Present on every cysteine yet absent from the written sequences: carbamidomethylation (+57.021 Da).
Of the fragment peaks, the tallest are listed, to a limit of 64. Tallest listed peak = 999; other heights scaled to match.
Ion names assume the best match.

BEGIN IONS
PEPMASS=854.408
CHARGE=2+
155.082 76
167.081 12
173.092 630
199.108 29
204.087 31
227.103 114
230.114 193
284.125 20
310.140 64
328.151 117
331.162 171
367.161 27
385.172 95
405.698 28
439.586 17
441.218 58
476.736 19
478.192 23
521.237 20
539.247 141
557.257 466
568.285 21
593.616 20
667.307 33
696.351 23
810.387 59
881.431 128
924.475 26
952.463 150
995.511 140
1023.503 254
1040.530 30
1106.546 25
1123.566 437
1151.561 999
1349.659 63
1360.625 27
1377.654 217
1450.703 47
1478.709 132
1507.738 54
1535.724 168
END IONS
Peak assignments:
- y2, 173.09
- y3, 230.11
- y4, 331.16
- y6, 557.26
- b4, 568.29
- b5, 696.35
- b6, 810.39
- b7, 881.43
- b8, 952.46
- b8^2+, 476.74
- b9, 1023.50
- b10, 1151.56
- b12, 1377.65
- b13, 1478.71
- b14, 1535.72
- y2-H2O, 155.08
- y6-H2O, 539.25
- y7-H2O, 667.31
- b12-NH3, 1360.63
- a8, 924.48
- a9, 995.51
- a10, 1123.57
- a12, 1349.66
- a13, 1450.70
- a14, 1507.74
- int. PE-CO, 199.11
- int. PE, 227.10
- int. PET-H2O, 310.14
- int. PET, 328.15
- int. PETG, 385.17
Possible identities:
- RFTYQNAAAQPETGPG - almost certain
Formula: C74H110N22O25; Explained intensity: 94%; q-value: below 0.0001

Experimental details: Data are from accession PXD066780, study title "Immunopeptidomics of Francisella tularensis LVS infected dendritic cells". Measurement was carried out with no protease digestion. Instrument of acquisition: Q Exactive.